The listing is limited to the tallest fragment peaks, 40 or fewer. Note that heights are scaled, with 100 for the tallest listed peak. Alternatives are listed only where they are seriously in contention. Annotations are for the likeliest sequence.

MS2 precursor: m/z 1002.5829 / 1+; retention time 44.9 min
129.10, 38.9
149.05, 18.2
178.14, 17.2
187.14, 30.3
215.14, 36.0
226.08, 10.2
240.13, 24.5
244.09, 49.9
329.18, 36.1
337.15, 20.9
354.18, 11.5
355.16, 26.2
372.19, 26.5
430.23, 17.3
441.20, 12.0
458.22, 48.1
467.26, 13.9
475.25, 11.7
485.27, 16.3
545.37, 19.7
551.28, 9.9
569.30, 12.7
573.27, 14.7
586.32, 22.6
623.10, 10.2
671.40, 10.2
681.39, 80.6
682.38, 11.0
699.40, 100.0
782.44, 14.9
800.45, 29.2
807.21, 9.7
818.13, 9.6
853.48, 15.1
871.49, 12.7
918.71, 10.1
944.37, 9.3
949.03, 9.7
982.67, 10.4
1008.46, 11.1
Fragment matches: 187.14 -> a2 | 215.14 -> b2 | 226.08 -> internal NE-H2O | 244.09 -> internal NE | 329.18 -> b3 | 354.18 -> internal NEK-H2O | 372.19 -> internal NEK | 430.23 -> a4 | 441.20 -> b4-NH3 | 458.22 -> b4 | 485.27 -> internal LNEK | 545.37 -> y5 | 569.30 -> b5-NH3 | 586.32 -> b5 | 671.40 -> a6 | 681.39 -> b6-H2O | 682.38 -> b6-NH3 | 699.40 -> b6 | 782.44 -> b7-H2O | 800.45 -> b7 | 853.48 -> b8-H2O | 871.49 -> b8
Top hit: TLNEKLTAL - 99%
Formula: C44H79N11O15
Calculated mass: 1001.5757 Da
Precursor error: -0.1 ppm
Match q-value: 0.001
Protein: Protein BRICK1 (BRK1, Q8WUW1)
Position in protein: 49-57
Taxon: Homo sapiens
Residues the ladder does not order: T1-L2

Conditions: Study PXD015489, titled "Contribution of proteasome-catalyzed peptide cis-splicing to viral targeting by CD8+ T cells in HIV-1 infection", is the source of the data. Origin (species): Homo sapiens. Recorded for this sample: strain: C8166; material: T cell line cells; treatment: HIV-1 IIIB infection; extract: HLA class I-bound peptides (W6/32 immunoprecipitation). Digestion: none; peptides measured without protease treatment. The data come from Orbitrap Fusion Lumos.